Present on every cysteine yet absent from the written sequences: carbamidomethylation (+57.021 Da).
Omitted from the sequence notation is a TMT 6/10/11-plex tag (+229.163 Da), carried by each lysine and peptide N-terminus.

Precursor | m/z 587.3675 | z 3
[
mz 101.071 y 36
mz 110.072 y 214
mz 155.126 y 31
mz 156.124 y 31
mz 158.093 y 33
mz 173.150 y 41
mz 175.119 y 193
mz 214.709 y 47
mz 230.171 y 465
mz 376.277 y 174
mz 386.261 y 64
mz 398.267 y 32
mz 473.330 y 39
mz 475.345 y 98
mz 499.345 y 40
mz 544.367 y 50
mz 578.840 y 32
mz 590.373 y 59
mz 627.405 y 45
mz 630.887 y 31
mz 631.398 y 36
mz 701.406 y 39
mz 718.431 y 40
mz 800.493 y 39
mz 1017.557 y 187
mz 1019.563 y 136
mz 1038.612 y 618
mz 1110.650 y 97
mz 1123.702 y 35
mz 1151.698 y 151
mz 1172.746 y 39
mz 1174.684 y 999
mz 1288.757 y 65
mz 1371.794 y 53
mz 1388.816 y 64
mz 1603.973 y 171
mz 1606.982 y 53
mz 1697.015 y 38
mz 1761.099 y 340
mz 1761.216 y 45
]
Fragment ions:
intact tag	230.171
y1	376.277
a3	473.330
y3	544.367
y4	631.398
y7	1172.746
Peptide call: SALSPSKSPAK (90%)
Modified residues: only the fixed ones
Chemical formula: C70[13C]12H141N16[15N]3O22
Calculated mass: 1759.0812 Da
Matched intensity: 16%
Bond coverage: 4 of 10
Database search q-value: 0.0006
Precursor neutral mass: 1759.081 Da

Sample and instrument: The sample under study is from Homo sapiens. Conditions of this sample: strain: iPSC line with NKX2-1 GFP and SFTPC tdTomato reporters; material: iPSC-derived alveolar epithelial type 2 cells; genotype: doxycycline-inducible KRAS G12D in AAVS1; extract: whole proteome; tmt mix: doxycycline vs vehicle. Enzymatic digestion was performed using trypsin. Instrument of acquisition: Q Exactive HF-X. Peaks come from MaxQuant's processed lists, in which most multiply charged fragments are given as 1+.